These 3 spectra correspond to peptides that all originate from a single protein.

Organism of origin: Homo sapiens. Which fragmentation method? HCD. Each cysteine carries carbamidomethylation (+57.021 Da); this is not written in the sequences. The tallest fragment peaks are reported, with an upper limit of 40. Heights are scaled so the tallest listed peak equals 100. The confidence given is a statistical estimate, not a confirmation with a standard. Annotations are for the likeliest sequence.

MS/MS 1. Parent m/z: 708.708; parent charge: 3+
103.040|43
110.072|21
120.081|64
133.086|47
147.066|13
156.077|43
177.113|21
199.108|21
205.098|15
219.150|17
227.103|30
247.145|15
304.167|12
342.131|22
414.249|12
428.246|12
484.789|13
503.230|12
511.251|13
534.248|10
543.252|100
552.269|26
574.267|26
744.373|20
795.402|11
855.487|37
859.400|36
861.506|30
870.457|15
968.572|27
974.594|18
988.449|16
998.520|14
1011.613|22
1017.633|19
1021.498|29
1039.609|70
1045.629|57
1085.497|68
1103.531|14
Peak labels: 156.077 (y1 +H), 503.230 (y4 +M[Oxidation]SL), 574.267 (y5 +A), 744.373 (y7 +GL), 859.400 (y8 +D), 988.449 (y9 +E), 1085.497 (y10 +P), 543.252 (y10(2+)), 205.098 (b2 +FG), 855.487 (b8), 428.246 (b8(2+)), 968.572 (b9 +L), 484.789 (b9(2+)), 1039.609 (b10 +A), 795.402 (y8-CH4SO), 1021.498 (y10-CH4SO), 511.251 (y10-CH4SO(2+)), 534.248 (y10-H2O(2+)), 1011.613 (a10), 199.108 (int PE-CO), 227.103 (int PE), 342.131 (int PED), 110.072 (imm. H), 120.081 (imm. F)
Likeliest peptide: FGINRPAVLAPEDGLAM[Oxidation]SLH
Assignment confidence: high

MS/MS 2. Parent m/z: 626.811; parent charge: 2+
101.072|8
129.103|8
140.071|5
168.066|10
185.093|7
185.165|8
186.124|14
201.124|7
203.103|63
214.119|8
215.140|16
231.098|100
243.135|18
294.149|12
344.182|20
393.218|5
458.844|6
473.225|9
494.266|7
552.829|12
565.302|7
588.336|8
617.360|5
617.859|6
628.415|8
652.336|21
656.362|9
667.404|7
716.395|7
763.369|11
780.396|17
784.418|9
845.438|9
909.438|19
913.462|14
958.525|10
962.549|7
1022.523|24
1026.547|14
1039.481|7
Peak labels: 294.149 (y2 +M[Oxidation]K), 393.218 (y3 +V), 494.266 (y4 +T), 565.302 (y5 +A), 652.336 (y6 +S), 780.396 (y7 +Q), 909.438 (y8 +E), 1022.523 (y9 +L), 231.098 (b2 +TE), 344.182 (b3 +L), 473.225 (b4 +E), 129.103 (y1-H2O), 588.336 (y6-CH4SO), 716.395 (y7-CH4SO), 763.369 (y7-NH3), 845.438 (y8-CH4SO), 958.525 (y9-CH4SO), 203.103 (a2), 201.124 (int TV), 215.140 (int EL-CO), 243.135 (int EL), 101.072 (imm. Q)
Likeliest peptide: TELEQSATVM[Oxidation]K
Assignment confidence: high

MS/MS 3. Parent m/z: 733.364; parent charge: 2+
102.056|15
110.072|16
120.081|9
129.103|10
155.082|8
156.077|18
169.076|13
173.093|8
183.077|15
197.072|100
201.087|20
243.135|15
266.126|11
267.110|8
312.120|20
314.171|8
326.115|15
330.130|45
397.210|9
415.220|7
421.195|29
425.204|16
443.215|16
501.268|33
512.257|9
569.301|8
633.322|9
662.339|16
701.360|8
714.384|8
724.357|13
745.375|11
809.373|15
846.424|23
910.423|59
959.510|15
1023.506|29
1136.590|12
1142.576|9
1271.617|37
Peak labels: 156.077 (y1 +H), 421.195 (y3 +HQ), 662.339 (y5 +LQ), 809.373 (y6 +M[Oxidation]), 910.423 (y7 +T), 1023.506 (y8 +L), 512.257 (y8(2+)), 1136.590 (y9 +L), 633.322 (y10(2+) +E), 201.087 (b2 +EA), 330.130 (b3 +E), 443.215 (b4 +L), 266.126 (y2-H2O), 267.110 (y2-NH3), 745.375 (y6-CH4SO), 846.424 (y7-CH4SO), 959.510 (y8-CH4SO), 183.077 (b2-H2O), 312.120 (b3-H2O), 425.204 (b4-H2O), 102.056 (a1), 173.093 (a2), 415.220 (a4), 701.360 (precursor-CH4SO(2+)), 724.357 (precursor-H2O(2+)), 243.135 (int EL), 314.171 (int AEL), 110.072 (imm. H)
Likeliest peptide: EAELLTM[Oxidation]LQHQH
Assignment confidence: high

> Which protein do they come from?
High affinity nerve growth factor receptor (NTRK1, P04629).

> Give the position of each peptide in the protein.
TELEQSATVMK (230-240), FGINRPAVLAPEDGLAMSLH (448-467), EAELLTMLQHQH (560-571).

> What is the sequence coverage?
5% of the protein: 43 of 796 residues.